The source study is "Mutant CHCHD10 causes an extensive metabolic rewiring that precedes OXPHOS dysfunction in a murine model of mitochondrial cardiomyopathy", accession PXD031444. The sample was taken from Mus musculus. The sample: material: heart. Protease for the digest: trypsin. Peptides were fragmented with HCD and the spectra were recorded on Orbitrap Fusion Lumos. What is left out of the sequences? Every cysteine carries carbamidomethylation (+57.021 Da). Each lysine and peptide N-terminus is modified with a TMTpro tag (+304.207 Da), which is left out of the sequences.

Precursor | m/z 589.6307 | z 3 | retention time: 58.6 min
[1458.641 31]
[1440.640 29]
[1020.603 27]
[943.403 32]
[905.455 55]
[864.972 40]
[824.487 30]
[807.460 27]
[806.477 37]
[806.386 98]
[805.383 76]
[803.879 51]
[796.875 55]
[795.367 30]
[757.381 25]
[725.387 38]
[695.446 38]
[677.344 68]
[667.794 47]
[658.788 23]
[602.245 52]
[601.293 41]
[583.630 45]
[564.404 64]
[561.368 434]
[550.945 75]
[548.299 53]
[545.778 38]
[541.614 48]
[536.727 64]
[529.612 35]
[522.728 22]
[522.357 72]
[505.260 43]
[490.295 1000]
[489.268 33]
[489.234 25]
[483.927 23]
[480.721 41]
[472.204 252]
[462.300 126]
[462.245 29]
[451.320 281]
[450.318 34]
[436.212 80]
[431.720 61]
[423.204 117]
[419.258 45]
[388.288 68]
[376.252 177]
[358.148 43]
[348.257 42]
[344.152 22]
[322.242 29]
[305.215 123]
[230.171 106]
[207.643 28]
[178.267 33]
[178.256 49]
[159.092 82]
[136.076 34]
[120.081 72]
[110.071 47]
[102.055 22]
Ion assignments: y1 at 451.320, cleaved tag at 305.215, b3 at 677.344, y2 at 564.404, b2 at 548.299, b1 at 419.258, precursor-18(3+) at 583.630, y7-18(2+) at 601.293, y5-17(2+) at 480.721, y3 at 695.446, y6(2+) at 545.778, y4-18 at 806.477, b5 at 943.403, y4 at 824.487, y4-17 at 807.460, y5(2+) at 489.234, imm E at 102.055
First choice: NEEIDEMIK with a calcium ion in place of two protons (+37.947 Da) (unlocalised)
How sure: good, 90%
Protein: Myosin regulatory light chain 2, ventricular/cardiac muscle isoform (Myl2, P51667); Measured neutral mass: 1765.870 Da